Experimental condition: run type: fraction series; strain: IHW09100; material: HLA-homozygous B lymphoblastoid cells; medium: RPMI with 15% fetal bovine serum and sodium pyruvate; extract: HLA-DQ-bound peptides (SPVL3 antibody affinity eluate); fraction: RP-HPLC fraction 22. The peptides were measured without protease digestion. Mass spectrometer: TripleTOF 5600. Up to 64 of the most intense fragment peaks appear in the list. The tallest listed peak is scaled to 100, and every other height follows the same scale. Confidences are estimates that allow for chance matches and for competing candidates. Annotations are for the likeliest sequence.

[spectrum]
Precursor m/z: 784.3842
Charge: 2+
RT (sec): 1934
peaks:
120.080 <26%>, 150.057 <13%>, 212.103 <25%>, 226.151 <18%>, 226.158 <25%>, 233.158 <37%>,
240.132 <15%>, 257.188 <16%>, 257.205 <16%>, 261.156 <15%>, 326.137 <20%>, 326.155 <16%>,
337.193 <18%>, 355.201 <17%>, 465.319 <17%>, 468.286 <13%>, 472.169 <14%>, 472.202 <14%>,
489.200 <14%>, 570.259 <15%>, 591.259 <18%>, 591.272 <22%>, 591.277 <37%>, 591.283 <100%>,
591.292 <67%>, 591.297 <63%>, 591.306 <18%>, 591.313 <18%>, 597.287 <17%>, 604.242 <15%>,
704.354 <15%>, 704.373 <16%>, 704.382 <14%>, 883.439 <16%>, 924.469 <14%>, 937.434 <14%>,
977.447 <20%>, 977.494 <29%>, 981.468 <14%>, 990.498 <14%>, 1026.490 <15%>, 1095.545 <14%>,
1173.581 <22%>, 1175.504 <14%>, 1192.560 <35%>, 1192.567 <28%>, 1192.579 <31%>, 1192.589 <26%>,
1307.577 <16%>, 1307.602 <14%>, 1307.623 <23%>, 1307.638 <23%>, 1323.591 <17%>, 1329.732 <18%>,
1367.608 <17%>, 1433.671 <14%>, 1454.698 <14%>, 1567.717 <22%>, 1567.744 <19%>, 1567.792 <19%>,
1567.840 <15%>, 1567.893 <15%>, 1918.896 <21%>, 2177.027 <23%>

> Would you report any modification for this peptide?
No, nothing to report.

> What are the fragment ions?
120.08 is imm. F | 150.06 is y1 | 233.16 is a2 | 261.16 is b2 | 337.19 is int. PKE-H2O | 355.20 is int. PKE | 468.29 is int. LPKE | 570.26 is b5-NH3 | 591.28 is y5 | 704.37 is y6 | 977.49 is b8 | 981.47 is y8 | 1095.55 is y9 | 1175.50 is y10-NH3 | 1192.57 is y10 | 1307.60 is y11 | 1454.70 is y12 | 1567.74 is p

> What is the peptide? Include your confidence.
1. IFDPNNYLPKESM | 0.99

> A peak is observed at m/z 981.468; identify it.
The ion at m/z 981.468 is y8, corresponding to the last 8 residues (NYLPKESM), charge 1+.